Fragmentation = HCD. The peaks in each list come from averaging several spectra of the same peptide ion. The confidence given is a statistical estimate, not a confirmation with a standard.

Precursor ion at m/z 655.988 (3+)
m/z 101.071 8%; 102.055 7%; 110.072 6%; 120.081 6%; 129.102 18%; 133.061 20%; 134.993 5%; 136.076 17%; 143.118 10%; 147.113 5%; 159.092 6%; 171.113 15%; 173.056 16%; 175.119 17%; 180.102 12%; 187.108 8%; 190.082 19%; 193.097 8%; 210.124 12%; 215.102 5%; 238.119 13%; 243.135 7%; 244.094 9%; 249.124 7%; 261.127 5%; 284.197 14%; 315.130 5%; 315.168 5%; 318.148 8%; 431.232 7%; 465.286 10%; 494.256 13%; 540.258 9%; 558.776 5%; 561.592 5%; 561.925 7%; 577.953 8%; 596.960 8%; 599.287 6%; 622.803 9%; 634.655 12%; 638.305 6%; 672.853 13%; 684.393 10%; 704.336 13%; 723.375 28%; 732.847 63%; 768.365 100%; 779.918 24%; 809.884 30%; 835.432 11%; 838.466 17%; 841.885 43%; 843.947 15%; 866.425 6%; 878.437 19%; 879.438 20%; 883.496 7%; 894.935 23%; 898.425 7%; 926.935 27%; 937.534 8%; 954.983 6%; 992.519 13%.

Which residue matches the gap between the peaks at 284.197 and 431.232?
The spacing of 147.035 matches methionine (M) with oxidation, whose residue mass is 147.035.

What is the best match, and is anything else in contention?
LGLM(+15.99)AGYQESRYSFTAR 0.99

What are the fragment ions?
768.365  y(13)^2
732.847  y(12)^2
841.885  y(14)^2
809.884  y(14)-64^2
926.935  y(16)^2
894.935  y(16)-64^2
136.076  Imm-Y
175.119  y(1)
171.113  b(2)
284.197  b(3)
704.336  y(11)^2
634.655  precursor-64^3
143.118  a(2)
622.803  y(10)^2
318.148  int GLM(+15.99)
101.071  Imm-Q
431.232  b(4)
898.425  y(15)^2
249.124  int FT
102.055  Imm-E
561.925  y(14)^3 M+1
866.425  y(15)-64^2
120.081  Imm-F
599.287  y(15)^3
261.127  int LM(+15.99)
561.592  y(14)^3
558.776  y(9)^2